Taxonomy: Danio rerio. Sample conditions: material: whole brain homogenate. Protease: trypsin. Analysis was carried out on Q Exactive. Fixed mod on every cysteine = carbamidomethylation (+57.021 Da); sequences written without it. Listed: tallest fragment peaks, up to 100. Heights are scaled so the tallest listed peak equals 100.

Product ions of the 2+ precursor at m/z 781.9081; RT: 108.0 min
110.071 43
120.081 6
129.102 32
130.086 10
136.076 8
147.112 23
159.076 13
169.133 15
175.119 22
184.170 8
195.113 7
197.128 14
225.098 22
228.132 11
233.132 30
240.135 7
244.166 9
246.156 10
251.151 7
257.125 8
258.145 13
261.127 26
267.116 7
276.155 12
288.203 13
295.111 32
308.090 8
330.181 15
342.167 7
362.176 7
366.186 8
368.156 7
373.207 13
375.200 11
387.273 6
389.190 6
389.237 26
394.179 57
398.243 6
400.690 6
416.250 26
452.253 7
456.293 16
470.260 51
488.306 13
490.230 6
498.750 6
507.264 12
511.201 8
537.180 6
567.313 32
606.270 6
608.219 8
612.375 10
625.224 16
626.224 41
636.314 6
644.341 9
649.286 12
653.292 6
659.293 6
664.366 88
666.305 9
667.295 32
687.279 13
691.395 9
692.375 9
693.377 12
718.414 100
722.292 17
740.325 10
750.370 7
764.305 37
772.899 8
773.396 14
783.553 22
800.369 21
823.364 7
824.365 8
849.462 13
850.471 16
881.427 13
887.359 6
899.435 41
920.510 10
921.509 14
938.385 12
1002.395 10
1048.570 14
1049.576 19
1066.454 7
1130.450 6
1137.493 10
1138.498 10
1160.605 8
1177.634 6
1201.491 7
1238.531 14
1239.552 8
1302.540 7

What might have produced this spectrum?
HSQNGYIVPPPPEK (highly likely)

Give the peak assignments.
110.071,immonium H
129.102,y1-18
130.086,y1-17
136.076,immonium Y
147.112,y1
225.098,b2
258.145,y2-18
276.155,y2
373.207,y3
400.690,b7(2+)
452.253,y4-18
470.260,y4
490.230,b9-17(2+)
498.750,b9(2+)
567.313,y5
659.293,a6
664.366,y6
687.279,b6
772.899,precursor-18(2+)
773.396,precursor-18(2+) isotope
800.369,b7
881.427,b8-18
899.435,b8
Likely also present: M[Oxidation]LTAQDM[Oxidation]SYDEAR, 2+, precursor 781.83. Ions: y1 175.119, y2 246.156, b2 261.127, b3 362.176, y3 375.200, y5 653.292, y6 740.325, y7 887.359